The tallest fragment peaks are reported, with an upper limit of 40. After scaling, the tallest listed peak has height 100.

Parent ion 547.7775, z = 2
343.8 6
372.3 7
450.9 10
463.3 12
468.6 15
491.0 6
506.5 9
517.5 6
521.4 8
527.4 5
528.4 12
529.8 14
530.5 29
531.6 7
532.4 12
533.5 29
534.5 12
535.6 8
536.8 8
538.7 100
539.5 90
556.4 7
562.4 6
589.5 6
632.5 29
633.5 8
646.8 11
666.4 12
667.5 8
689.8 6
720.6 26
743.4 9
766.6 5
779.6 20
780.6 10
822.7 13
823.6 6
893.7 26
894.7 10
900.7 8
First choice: NSNFVGDTIK (confidence 99%)
Modifications: none | Molecular formula: C47H75N13O17 | Calculated monoisotopic mass: 1093.5404 Da | Matched intensity: 43% | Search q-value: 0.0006 | Order taken from the database: G6-K10
Marked peaks: b4 = 463.3 | y9++ = 491.0 | y5 = 533.5 | y5 isotope = 534.5 | precursor-H2O++ = 538.7 | b5 = 562.4 | y6 = 632.5 | y6 isotope = 633.5 | y7 = 779.6 | y7 isotope = 780.6 | y8 = 893.7 | y8 isotope = 894.7

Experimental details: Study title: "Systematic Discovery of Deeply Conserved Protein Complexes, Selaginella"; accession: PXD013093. This sample is of Selaginella moellendorffii origin. Sample details: run type: fraction series; material: green tissue; extract: native protein extract, size exclusion chromatography; fraction: SEC fraction 23. Enzyme used for proteolysis: trypsin. The measurements were made on Orbitrap Fusion Lumos. Low-resolution MS/MS; allow 0.5 m/z on fragment masses.